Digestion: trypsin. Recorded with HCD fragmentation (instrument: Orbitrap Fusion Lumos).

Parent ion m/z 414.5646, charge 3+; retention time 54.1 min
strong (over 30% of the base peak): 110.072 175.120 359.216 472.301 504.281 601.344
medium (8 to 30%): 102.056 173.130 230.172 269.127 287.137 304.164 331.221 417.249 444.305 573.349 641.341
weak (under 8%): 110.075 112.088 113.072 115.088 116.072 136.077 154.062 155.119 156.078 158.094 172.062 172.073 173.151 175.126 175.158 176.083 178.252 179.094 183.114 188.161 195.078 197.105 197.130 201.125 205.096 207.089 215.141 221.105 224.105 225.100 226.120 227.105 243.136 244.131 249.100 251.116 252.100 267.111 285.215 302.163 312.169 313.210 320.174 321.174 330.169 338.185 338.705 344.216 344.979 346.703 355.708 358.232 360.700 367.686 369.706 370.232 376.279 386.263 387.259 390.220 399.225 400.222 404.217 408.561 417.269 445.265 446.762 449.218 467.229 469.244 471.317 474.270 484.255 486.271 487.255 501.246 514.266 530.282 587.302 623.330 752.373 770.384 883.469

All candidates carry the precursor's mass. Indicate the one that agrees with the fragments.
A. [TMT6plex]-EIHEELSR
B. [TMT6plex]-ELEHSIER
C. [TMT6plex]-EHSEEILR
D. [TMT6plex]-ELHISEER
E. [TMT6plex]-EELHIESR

B

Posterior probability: 0.99
Ion assignments: y1 (175.120); y2 (304.164); y3 (417.249); y4 (504.281); y5 (641.341); y5(2+) (321.174); y6 (770.384); y7 (883.469); b1 (359.216); b2 (472.301); b3 (601.344); b4(2+) (369.706); y1-NH3 (158.094); y2-NH3 (287.137); y3-NH3 (400.222); y4-H2O (486.271); y4-NH3 (487.255); y4-NH3(2+) (244.131); y5-H2O (623.330); y5-H2O(2+) (312.169); y6-H2O (752.373); b4-H2O(2+) (360.700); b5-H2O(2+) (404.217); a1 (331.221); a2 (444.305); a3 (573.349); p-H2O(3+) (408.561); internal SI-CO (173.130); internal SI-H2O (183.114); internal HS-CO (197.105); internal SI (201.125); internal HS-H2O (207.089); internal LE-CO (215.141); internal HS (225.100); internal LE (243.136); internal EH-H2O (249.100); internal EH (267.111); internal HSI-H2O (320.174); internal SIE (330.169); internal HSI (338.185); internal LEHS (467.229); immonium E (102.056); immonium H (110.072); immonium R-NH3 (112.088); whole tag (230.172)